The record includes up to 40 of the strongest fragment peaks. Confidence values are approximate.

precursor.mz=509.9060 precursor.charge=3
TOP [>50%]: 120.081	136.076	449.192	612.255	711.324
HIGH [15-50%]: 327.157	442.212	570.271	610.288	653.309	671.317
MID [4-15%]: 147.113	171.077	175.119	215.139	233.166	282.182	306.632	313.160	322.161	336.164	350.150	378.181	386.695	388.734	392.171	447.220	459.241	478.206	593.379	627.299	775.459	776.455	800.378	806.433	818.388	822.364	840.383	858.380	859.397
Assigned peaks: 147.113 [y1], 447.220 [y4], 610.288 [y5], 711.324 [y6], 840.383 [y7], 350.150 [b2], 478.206 [b3], 822.364 [y7-H2O], 671.317 [b5-NH3], 322.161 [a2], 136.076 [imm. Y]
Match: YWQLPETYQGDK
P(correct): 99%
PTMs: none | Chemical formula: C71H98N16O22 | Theoretical neutral mass: 1526.7042 Da | Matched intensity: 29% | Backbone bonds with an ion: 7 of 11 | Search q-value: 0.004 | Organism: Rattus norvegicus | Observed mass: 1526.696 Da | Peptide ends: one end was not made by the enzyme | Stretches of unproven order: Y1-W2, L4-P5, Q9-D11

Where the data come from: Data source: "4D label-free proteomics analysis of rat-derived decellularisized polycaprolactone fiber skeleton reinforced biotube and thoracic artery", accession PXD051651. In terms of species, the sample is from Rattus norvegicus. The sample: material: decellularized polycaprolactone fiber reinforced biotube. Cleavage enzyme: trypsin. Run on Orbitrap Fusion, fragmented with HCD.